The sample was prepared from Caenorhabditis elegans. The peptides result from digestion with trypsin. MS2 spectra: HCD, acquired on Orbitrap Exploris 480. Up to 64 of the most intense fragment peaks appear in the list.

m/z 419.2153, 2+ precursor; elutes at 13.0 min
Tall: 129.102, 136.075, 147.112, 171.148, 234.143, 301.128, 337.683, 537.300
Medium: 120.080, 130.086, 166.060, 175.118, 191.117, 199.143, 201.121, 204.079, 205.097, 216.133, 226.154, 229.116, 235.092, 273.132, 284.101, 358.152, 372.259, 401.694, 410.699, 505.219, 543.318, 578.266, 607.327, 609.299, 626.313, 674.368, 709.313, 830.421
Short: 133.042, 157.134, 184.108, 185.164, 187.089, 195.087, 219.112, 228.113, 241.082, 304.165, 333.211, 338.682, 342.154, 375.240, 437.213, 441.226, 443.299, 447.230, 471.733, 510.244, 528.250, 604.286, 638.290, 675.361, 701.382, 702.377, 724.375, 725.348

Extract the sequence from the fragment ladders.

The precursor is at m/z 419.2153, its charge is 2+, and its neutral mass is 836.416 Da.

y series, reading in from the C-terminus, initial value water plus a proton (19.018):
y1 147.112: +128.094 = K
y2 234.143: +87.031 = S
y3 333.211: +99.068 = V
y5 537.300: +204.089 = maybe F + G; order not shown
Spacing between the final y ion and MH+: 300.12 = maybe H + Y, or N + W; order not shown

From a start of one proton (1.007), the b ions read from the N-terminal end:
b2 301.128: +300.121 = maybe H + Y, or N + W; order not shown
b3 358.152: +57.024 = G
b4 505.219: +147.067 = F
b5 604.286: +99.067 = V
Taking water and the last b ion from MH+ leaves 215.13 = maybe K + S; order not shown

That gives (300.121 Da)GFVSK; these steps do not settle the rest.

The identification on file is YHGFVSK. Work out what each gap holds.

YH accounts for the 300.121 gap (calc. 300.122).
Total: 836.418 Da calculated, 836.416 Da from the precursor.

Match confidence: secure
Fragment ions:
mz,ion
120.080,Imm-F
129.102,y1-18
130.086,y1-17
136.075,Imm-Y
147.112,y1
195.087,int(HG)
205.097,int(GF)
216.133,y2-18
234.143,y2
273.132,a2
301.128,b2
304.165,int(GFV)
333.211,y3
337.683,y6^2
342.154,int(HGF)
358.152,b3
410.699,precursor-17^2
441.226,int(HGFV)
505.219,b4
537.300,y5
604.286,b5